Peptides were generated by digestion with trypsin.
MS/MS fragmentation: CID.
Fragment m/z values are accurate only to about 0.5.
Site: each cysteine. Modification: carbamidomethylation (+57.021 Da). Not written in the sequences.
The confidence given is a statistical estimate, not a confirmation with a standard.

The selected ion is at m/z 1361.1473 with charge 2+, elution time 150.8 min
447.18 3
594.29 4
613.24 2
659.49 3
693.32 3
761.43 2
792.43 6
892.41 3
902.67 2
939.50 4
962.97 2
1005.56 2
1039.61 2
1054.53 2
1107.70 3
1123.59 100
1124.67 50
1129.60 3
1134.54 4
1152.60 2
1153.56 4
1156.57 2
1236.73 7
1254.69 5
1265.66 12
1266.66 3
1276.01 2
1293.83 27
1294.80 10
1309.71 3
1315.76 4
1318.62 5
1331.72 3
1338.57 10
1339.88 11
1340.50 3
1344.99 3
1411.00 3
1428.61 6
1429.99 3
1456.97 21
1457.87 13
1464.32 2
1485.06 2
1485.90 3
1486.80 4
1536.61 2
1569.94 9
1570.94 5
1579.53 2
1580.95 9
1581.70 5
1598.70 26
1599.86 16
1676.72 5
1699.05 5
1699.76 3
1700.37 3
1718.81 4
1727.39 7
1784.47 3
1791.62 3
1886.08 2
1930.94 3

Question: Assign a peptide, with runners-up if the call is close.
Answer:
  FIDTCAEWEIYGIPSFVVFNEGK (prob. 99%)

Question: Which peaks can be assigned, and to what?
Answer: 447.18 y4, 594.29 y5, 693.32 y6, 792.43 y7, 939.50 y8, 1005.56 b8-H2O, 1123.59 y10, 1124.67 y10 isotope, 1134.54 b9-H2O, 1152.60 b9, 1236.73 y11, 1265.66 b10, 1266.66 b10 isotope, 1293.83 y12, 1294.80 y12 isotope, 1428.61 b11, 1456.97 y13, 1457.87 y13 isotope, 1569.94 y14, 1570.94 y14 isotope, 1580.95 b13-H2O, 1598.70 b13, 1599.86 b13 isotope, 1699.05 y15